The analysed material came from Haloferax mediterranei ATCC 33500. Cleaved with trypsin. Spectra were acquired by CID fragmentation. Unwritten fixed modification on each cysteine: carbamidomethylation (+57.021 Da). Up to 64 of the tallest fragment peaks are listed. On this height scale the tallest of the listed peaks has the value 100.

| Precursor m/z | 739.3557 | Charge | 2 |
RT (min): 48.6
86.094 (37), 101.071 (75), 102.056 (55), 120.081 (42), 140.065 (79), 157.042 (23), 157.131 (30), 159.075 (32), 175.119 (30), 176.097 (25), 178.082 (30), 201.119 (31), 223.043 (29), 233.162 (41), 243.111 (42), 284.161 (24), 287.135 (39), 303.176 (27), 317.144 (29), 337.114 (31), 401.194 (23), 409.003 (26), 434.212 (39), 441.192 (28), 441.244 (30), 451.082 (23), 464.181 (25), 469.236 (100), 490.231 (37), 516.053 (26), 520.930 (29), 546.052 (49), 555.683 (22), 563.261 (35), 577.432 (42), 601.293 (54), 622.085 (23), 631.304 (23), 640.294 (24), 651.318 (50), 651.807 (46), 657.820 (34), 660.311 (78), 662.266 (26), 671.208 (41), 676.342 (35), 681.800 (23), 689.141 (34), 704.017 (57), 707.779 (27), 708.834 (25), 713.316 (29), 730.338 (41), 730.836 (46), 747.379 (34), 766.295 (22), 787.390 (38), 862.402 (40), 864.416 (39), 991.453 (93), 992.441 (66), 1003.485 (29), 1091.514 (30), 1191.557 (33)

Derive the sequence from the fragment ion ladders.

For precursor m/z 739.3557 and charge 2+: neutral mass 1476.697 Da.

y ions read from the C-terminal end; the starting point is water plus a proton (19.018):
y1 175.119: +156.101 = R
y2 303.176: +128.057 = Q
y3 434.212: +131.036 = M
y4 563.261: +129.049 = E
y5 676.342: +113.081 = L/I
y6 747.379: +71.037 = A
y7 862.402: +115.023 = D
y8 991.453: +129.051 = E
y10 1191.557: +200.104 = a gap, perhaps L/I + S, or T + V
The whole peptide (MH+) lies 286.15 above the last y ion, matching unidentified residues

b fragments, read from the N-terminus, starting with one proton (1.007):
b2 159.075: +158.068 = a gap, perhaps A + S, or G + T
b3 287.135: +128.060 = Q

Together the steps give (158.068 Da)Q(200.104 Da)EDALEMQR, with each open stretch written as its mass. Leu and Ile weigh the same, so both are written L.

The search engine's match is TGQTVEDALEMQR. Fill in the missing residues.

158.068: TG, 158.069 by calculation
200.104: TV, 200.116 by calculation
Calculated mass 1476.688 Da; observed 1476.697 Da.

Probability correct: 99%
Peaks accounted for: 175.119 = y1; 303.176 = y2; 434.212 = y3; 563.261 = y4; 676.342 = y5; 747.379 = y6; 862.402 = y7; 991.453 = y8; 1191.557 = y10; 660.311 = y11²⁺; 159.075 = b2; 287.135 = b3; 651.318 = y11-H2O²⁺; 651.807 = y11-NH3²⁺; 469.236 = b5-H2O; 713.316 = b7-H2O; 730.338 = precursor-H2O²⁺; 730.836 = precursor-NH3²⁺; 86.094 = imm(L/I); 101.071 = imm(Q); 102.056 = imm(E)